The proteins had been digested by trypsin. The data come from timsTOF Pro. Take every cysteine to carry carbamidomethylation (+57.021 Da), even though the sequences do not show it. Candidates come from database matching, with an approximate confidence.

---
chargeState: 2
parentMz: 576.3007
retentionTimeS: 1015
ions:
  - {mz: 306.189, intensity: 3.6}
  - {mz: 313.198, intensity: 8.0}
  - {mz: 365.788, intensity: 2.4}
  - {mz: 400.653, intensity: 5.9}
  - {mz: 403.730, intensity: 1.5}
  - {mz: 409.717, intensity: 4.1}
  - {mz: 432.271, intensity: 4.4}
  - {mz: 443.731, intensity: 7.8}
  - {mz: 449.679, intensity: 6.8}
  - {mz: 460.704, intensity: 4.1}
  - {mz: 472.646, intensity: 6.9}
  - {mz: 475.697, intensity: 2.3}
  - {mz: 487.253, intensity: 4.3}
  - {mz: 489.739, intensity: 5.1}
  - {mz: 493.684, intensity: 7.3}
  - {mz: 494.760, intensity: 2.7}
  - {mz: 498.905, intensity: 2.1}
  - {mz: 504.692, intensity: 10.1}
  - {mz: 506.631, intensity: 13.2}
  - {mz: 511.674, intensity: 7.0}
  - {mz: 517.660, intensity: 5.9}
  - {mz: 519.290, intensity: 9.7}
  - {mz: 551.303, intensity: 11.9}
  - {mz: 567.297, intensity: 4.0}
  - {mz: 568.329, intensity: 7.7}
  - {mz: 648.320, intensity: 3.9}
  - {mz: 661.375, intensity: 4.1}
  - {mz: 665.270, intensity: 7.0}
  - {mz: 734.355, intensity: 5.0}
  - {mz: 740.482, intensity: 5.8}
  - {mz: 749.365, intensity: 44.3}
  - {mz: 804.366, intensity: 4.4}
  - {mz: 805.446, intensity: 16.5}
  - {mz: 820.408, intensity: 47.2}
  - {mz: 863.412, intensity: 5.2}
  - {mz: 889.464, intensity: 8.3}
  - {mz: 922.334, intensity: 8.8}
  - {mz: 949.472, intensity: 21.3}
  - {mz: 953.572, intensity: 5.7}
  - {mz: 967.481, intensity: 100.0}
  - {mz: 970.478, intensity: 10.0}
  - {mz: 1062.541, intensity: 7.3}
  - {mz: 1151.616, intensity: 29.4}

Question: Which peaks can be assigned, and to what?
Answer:
- 519.29: y_4
- 648.32: y_5
- 749.37: y_6
- 820.41: y_7
- 967.48: y_8
- 734.36: b_7
- 949.47: y_8-18
- 1062.54: y_9-18
- 567.30: p-18(2+)

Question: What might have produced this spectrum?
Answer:
- AIFATETDKR, 0.99

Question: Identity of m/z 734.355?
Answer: Assignment for m/z 734.355: b_7, i.e. the first 7 residues (AIFATET), charge 1+.

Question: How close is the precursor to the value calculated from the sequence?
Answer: The m/z should be 576.3064 in theory, so the error is -9.9 ppm.

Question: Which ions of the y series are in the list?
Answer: y4, y5, y6, y7 and y8.

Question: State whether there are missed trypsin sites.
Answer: Missed cleavages: 1; C-terminal to K9.